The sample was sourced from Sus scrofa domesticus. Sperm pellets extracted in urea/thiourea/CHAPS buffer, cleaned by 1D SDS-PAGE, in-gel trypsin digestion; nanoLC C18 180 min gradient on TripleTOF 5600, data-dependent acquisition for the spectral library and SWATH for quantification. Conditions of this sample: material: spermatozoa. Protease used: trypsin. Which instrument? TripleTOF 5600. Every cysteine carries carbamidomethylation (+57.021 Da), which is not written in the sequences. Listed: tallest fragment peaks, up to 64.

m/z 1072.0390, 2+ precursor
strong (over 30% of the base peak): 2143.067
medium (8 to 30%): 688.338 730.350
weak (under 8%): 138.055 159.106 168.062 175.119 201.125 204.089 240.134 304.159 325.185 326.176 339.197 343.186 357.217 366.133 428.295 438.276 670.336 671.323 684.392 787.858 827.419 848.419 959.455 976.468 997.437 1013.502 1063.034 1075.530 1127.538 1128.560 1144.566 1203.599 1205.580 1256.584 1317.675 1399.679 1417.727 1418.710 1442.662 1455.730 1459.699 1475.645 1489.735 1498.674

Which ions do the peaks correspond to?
{"y1": 175.119, "y2": 304.159, "y5": 688.338, "y8": 1144.566, "y10": 1459.699, "y10++": 730.350, "y11++": 787.858, "b4": 357.217, "b7": 684.392, "b12": 1455.730, "b14++": 827.419, "y5-H2O": 670.336, "y5-NH3": 671.323, "y7-NH3": 1013.502, "y8-NH3": 1127.538, "y9-NH3": 1256.584, "y10-NH3": 1442.662, "b4-H2O": 339.197, "b5-H2O": 438.276, "b16-NH3++": 976.468, "precursor-H2O++": 1063.034, "precursor": 2143.067}

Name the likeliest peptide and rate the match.
  VGLSVIDWENWRPTWER (99%)

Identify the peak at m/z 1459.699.
The peak at m/z 1459.699 is y10: the last 10 residues (WENWRPTWER), charge 1+.